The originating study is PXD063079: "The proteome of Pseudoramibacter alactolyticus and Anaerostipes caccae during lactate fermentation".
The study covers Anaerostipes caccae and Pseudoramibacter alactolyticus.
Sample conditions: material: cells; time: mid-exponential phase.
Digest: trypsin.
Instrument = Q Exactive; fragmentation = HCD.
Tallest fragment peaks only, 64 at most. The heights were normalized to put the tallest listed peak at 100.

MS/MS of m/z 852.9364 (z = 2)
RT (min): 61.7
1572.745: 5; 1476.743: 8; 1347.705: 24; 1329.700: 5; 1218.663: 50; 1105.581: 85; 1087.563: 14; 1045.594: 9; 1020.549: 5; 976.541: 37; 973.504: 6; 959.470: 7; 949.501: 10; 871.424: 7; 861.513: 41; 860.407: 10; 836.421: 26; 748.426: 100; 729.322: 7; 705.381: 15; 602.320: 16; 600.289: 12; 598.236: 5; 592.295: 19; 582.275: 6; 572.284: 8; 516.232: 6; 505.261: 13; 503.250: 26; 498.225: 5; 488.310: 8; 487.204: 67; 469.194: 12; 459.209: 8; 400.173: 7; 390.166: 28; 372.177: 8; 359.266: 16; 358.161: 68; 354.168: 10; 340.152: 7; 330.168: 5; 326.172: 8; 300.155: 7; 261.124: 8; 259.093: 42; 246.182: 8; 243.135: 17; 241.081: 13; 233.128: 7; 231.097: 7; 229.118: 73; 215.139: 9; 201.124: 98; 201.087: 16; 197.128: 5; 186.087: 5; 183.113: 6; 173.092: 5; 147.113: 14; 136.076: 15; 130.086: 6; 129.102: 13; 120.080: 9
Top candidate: DLEEIEDLPYELVK (confident)
Precursor mass error: +4.5 ppm
Matched intensity: 82%
Bonds covered: 11 of 13
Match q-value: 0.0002
Protein: 4Fe-4S binding domain protein (ANACAC_03651, B0MJ46)
Protein positions: 28-41
Organism: Anaerostipes caccae
Precursor neutral mass: 1703.858 Da
Stretches of unproven order: D1-L2, P9-Y10
Assignments:
1572.745: 5 unknown; 1476.743: 8 y12; 1347.705: 24 y11; 1329.700: 5 y11-H2O; 1218.663: 50 y10; 1105.581: 85 y9; 1087.563: 14 y9-H2O; 1045.594: 9 unknown; 1020.549: 5 unknown; 976.541: 37 y8; 973.504: 6 unknown; 959.470: 7 unknown; 949.501: 10 unknown; 871.424: 7 unknown; 861.513: 41 y7; 860.407: 10 unknown; 836.421: 26 unknown; 748.426: 100 y6; 729.322: 7 unknown; 705.381: 15 unknown; 602.320: 16 internal PYELV; 600.289: 12 b5; 598.236: 5 unknown; 592.295: 19 unknown; 582.275: 6 b5-H2O; 572.284: 8 unknown; 516.232: 6 unknown; 505.261: 13 unknown; 503.250: 26 internal LPYE; 498.225: 5 unknown; 488.310: 8 y4; 487.204: 67 b4; 469.194: 12 b4-H2O; 459.209: 8 a4; 400.173: 7 unknown; 390.166: 28 internal PYE; 372.177: 8 internal LEE; 359.266: 16 y3; 358.161: 68 b3; 354.168: 10 internal LEE-H2O; 340.152: 7 b3-H2O; 330.168: 5 a3; 326.172: 8 internal DLP; 300.155: 7 unknown; 261.124: 8 internal PY; 259.093: 42 internal EE; 246.182: 8 y2; 243.135: 17 internal LE; 241.081: 13 internal EE-H2O; 233.128: 7 internal PY-CO; 231.097: 7 internal EE-CO; 229.118: 73 b2; 215.139: 9 internal LE-CO; 201.124: 98 a2; 201.087: 16 unknown; 197.128: 5 unknown; 186.087: 5 unknown; 183.113: 6 unknown; 173.092: 5 unknown; 147.113: 14 y1; 136.076: 15 imm. Y; 130.086: 6 y1-NH3; 129.102: 13 y1-H2O; 120.080: 9 unknown